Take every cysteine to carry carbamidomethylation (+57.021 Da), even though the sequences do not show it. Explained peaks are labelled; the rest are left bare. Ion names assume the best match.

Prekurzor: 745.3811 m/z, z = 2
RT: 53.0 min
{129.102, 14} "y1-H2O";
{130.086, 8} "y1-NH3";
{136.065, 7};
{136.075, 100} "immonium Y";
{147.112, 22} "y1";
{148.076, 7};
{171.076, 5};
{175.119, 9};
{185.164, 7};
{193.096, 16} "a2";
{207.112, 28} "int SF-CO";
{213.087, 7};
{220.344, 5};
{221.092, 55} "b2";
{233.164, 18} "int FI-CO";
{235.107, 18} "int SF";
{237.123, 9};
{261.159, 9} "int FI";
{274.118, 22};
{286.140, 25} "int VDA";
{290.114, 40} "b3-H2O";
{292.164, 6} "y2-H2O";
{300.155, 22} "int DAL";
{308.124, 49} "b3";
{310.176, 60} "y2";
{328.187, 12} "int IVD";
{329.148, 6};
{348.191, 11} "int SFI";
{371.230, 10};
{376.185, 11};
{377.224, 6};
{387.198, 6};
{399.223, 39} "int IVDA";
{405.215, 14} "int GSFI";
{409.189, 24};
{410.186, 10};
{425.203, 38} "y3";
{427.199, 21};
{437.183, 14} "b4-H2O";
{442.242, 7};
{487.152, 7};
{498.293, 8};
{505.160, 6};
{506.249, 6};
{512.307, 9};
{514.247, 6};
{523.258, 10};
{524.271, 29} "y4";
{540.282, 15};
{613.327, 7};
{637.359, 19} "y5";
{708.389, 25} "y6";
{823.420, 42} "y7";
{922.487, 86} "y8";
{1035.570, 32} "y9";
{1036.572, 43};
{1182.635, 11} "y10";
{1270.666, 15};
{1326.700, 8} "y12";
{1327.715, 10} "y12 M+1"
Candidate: YGSFIVDALVDYK
Chance of being right: 99%
Alternative assignments: n/a
Modifications: none; Elemental formula: C71H104N14O21; Theoretical neutral mass: 1488.7500 Da; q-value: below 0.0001; Neutral mass: 1488.748 Da; Order not shown by the fragments: none

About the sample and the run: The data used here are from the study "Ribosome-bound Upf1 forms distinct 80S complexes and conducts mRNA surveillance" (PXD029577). The sample was taken from Saccharomyces cerevisiae. Experimental condition: method: Orbitrap Fusion Lumos, C-terminal FLAG tag dataset. Protein cleavage by trypsin.